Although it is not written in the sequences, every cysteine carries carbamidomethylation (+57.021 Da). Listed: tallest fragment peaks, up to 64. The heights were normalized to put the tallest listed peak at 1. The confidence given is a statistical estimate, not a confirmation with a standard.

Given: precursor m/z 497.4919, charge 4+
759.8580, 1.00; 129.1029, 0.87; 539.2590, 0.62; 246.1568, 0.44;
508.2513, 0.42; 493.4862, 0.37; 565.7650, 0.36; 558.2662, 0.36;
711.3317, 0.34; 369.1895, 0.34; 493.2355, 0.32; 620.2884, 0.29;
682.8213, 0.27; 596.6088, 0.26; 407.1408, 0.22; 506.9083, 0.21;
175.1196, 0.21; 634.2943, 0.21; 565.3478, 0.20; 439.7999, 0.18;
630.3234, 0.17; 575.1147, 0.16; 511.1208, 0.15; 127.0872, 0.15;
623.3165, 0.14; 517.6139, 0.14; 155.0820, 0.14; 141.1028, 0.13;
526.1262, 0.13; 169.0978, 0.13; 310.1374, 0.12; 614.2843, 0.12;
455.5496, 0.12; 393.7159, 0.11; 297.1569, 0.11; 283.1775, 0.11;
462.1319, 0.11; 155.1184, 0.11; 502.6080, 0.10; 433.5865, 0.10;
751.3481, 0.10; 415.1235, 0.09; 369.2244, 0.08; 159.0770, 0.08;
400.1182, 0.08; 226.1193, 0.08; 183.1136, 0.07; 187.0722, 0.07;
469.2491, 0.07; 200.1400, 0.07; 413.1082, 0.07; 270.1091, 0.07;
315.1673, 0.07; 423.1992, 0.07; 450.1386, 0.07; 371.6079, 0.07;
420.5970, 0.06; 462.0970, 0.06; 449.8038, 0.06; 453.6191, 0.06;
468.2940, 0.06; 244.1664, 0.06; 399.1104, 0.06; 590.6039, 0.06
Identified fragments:
ion	m/z
y(1)+	175.1196
y(2)+	246.1568
y(6)+	630.3234
y(7)++	393.7159
y(10)++	508.2513
y(11)++	565.7650
y(12)++	634.2943
y(12)+++	423.1992
y(13)++	682.8213
y(13)+++	455.5496
y(14)++	711.3317
y(15)++	759.8580
y(15)+++	506.9083
y(16)+++	539.2590
y(17)+++	558.2662
y(18)+++	596.6088
y(19)+++	620.2884
b(2)+	200.1400
b(3)+	315.1673
b(7)+	623.3165
y(15)-NH3++	751.3481
b(2)-NH3+	183.1136
b(3)-H2O+	297.1569
b(5)-H2O++	226.1193
prec-NH3++++	493.2355
GP-CO internal	127.0872
GP internal	155.0820
SA internal	159.0770
AD internal	187.0722
DGP internal	270.1091
DRP internal	369.1895
prec-NH3++++ isotope	493.4862
Best hit: KADGPPGPHDGGDRPSAEAR (high)
Theoretical neutral mass: 1985.9304 Da
Error: +4.1 ppm
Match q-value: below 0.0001
Neutral mass: 1985.938 Da
Order taken from the database: G11-D13, P15-E18

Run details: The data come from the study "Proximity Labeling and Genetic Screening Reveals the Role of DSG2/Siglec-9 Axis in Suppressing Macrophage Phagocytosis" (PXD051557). The sample was sourced from Homo sapiens. Experimental condition: strain: A375 melanoma cell line; material: cells; extract: streptavidin enrichment of biotinylated proteins. Protease for the digest: trypsin. The fragmentation method was HCD, and the measurements were made on Q Exactive.